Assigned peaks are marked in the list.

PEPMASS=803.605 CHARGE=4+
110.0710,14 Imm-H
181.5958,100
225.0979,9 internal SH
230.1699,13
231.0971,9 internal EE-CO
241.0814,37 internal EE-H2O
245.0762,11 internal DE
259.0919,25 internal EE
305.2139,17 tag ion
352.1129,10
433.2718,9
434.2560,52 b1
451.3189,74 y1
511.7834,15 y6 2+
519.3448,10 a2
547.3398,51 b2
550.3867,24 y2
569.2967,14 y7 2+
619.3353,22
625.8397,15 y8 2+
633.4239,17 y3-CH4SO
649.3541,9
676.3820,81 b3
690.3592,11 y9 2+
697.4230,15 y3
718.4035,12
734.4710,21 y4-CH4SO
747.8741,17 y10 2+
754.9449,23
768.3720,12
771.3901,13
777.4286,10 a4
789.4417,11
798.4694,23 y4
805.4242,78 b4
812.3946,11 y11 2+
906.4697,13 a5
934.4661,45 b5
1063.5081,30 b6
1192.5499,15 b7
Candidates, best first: {"(tmtpro)-ELEEEEENS(ph)DEDELDSHTM(ox)VK(tmtpro)": 0.99}
Monoisotopic mass: 3210.3932 Da
Bonds covered: 17 of 20
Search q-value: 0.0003
Protein: Serine/threonine-protein kinase 3 (Stk3, Q9JI10)
Location: 308-328
Taxon: Mus musculus
Residues the ladder does not order: N8-D10, S16-H17

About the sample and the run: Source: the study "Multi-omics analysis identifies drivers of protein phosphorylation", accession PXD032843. The origin of the sample is Mus musculus. Sample conditions: strain: Collaborative Cross strains (mixed in multiplex); material: heart; treatment: fasted 6 hours; extract: Fe-NTA phosphopeptide enrichment; multiplexed samples: male and female mice of 58 Collaborative Cross strains plus pooled reference. Cleaved with trypsin. Spectra were acquired by HCD fragmentation.